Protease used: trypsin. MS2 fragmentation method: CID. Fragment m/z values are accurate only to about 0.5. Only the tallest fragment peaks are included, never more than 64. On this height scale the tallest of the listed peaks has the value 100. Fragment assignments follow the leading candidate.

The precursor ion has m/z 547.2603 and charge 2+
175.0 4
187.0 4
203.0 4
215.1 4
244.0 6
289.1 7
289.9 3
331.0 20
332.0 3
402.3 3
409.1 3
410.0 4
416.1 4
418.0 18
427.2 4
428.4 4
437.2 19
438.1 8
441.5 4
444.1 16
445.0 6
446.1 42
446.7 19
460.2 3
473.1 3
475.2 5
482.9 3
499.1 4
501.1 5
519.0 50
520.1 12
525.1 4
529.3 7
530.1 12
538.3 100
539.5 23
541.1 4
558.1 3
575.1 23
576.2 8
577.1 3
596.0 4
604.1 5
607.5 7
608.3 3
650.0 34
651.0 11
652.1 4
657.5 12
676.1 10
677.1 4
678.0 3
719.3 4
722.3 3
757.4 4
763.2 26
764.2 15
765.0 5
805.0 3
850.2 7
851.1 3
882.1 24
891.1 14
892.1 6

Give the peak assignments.
289.1  y2 +NR
418.0  y3 +E
519.0  y4 +T
650.0  y5 +M
763.2  y6 +L
891.1  y7 +Q
446.1  y7++
203.0  b2 +AM
331.0  b3 +Q
444.1  b4 +L
575.1  b5 +M
676.1  b6 +T
805.0  b7 +E
501.1  y4-H2O
437.2  y7-H2O++
558.1  b5-NH3
538.3  precursor-H2O++
445.0  b4 isotope
520.1  y4 isotope
576.2  b5 isotope
651.0  y5 isotope
677.1  b6 isotope
764.2  y6 isotope
892.1  y7 isotope

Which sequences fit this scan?
AMQLMTENR [confident]

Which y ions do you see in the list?
y2, y3, y4, y5, y6 and y7.